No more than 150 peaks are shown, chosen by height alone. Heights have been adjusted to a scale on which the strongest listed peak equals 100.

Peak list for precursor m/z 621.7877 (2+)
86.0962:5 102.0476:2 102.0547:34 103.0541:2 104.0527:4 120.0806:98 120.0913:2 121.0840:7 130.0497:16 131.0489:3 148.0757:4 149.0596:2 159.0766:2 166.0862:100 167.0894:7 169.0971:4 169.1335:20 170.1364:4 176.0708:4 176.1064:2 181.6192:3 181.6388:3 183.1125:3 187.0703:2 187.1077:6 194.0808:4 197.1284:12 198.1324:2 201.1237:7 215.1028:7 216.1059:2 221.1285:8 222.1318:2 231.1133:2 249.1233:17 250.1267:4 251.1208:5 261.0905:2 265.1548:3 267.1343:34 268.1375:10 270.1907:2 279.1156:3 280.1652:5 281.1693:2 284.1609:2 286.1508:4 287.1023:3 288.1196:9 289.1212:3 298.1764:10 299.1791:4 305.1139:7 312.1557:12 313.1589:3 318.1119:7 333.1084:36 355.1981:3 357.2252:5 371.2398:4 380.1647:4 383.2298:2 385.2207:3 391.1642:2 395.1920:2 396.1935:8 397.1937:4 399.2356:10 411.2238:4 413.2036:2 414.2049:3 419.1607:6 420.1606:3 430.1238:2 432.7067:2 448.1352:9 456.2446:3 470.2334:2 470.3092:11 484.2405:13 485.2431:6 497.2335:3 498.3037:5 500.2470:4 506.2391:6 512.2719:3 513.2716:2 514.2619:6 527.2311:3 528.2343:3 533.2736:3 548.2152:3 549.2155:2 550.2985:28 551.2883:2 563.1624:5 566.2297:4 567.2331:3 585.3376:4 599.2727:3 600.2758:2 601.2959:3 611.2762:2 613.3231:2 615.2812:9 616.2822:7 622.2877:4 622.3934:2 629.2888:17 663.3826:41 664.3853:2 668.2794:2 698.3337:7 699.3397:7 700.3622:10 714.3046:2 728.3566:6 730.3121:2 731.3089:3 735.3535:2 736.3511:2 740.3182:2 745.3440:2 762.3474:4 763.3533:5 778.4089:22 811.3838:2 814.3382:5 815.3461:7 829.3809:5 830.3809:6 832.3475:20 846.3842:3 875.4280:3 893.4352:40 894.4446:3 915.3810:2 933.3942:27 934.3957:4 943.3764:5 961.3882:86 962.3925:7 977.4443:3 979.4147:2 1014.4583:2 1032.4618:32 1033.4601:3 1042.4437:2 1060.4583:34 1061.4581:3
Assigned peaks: 166.0862 = y1, 267.1343 = y2, 414.2049 = y3, 731.3089 = y6, 832.3475 = y7, 215.1028 = b2, 312.1557 = b3, 411.2238 = b4, 512.2719 = b5, 698.3337 = b7, 829.3809 = b8, 148.0757 = y1-H2O, 249.1233 = y2-H2O, 396.1935 = y3-H2O, 527.2311 = y4-H2O, 814.3382 = y7-H2O, 551.2883 = b6-H2O, 187.1077 = a2, 284.1609 = a3, 383.2298 = a4, 280.1652 = internal-PVT-H2O, 288.1196 = internal-TGE, 298.1764 = internal-PVT, 318.1119 = internal-GEM, 355.1981 = internal-PVTG, 380.1647 = internal-MFT, 413.2036 = internal-DPVT, 419.1607 = internal-TGEM, 484.2405 = internal-PVTGE, 615.2812 = internal-PVTGEM, 102.0547 = imm E, 104.0527 = imm M, 120.0806 = imm F, 121.0840 = imm F isotope, 167.0894 = y1 isotope, 216.1059 = b2 isotope, 250.1267 = y2-H2O isotope, 268.1375 = y2 isotope, 281.1693 = internal-PVT-H2O isotope, 289.1212 = internal-TGE isotope, 299.1791 = internal-PVT isotope, 313.1589 = b3 isotope, 397.1937 = y3-H2O isotope, 420.1606 = internal-TGEM isotope, 485.2431 = internal-PVTGE isotope, 513.2716 = b5 isotope, 616.2822 = internal-PVTGEM isotope
Likeliest peptide: VDPVTGEMFTF - almost certain
Mods: none | Formula: C57H83N11O18S | Intensity explained: 41% | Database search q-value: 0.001 | Observed mass: 1241.561 Da | Termini: one end was not made by the enzyme

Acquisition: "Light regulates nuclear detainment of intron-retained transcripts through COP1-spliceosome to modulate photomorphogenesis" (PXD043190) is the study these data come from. Organism of origin: Arabidopsis thaliana. Sample details: genotype: DCS2 overexpression (YFP tag); treatment: immunoprecipitation bait DCS2 (YFP tag). Digested with trypsin. Measured on Orbitrap Fusion (HCD).